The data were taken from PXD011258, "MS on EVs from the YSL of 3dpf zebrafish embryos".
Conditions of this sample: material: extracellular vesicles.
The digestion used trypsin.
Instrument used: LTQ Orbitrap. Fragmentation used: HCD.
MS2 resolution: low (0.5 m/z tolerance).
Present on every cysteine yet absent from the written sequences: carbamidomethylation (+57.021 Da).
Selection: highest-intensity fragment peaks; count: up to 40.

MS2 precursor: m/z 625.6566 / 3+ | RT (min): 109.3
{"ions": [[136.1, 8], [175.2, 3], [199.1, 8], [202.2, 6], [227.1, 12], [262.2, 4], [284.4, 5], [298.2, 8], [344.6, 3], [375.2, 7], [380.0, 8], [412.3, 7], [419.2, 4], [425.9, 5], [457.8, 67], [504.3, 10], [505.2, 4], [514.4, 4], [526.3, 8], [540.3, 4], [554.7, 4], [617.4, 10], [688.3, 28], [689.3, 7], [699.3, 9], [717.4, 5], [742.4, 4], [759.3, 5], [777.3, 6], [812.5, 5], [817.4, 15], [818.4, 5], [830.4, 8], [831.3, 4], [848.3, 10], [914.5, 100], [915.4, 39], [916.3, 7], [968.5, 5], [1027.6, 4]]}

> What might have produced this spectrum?
MSAESLSAALPEALEISR, 99%

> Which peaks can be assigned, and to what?
y1	175.2
y2	262.2
y3	375.2
b4	419.2
y8^2	457.8
y4	504.3
y4 M+1	505.2
y9^2	514.4
y5	617.4
y6	688.3
y6 M+1	689.3
b8-H2O	759.3
b8	777.3
y7	817.4
y7 M+1	818.4
b9-H2O	830.4
b9-H2O M+1	831.3
b9	848.3
y8	914.5
y8 M+1	915.4
y9	1027.6

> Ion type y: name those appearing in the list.
y1, y2, y3, y4, y5, y6, y7, y8 and y9.

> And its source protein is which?
Apolipoprotein Bb, tandem duplicate 1 isoform X1 (apobb.1, A0A8M2B7H0), residues 340 to 357.

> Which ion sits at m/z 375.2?
You are looking at y3 at m/z 375.2, which corresponds to the last 3 residues (ISR), charge 1+.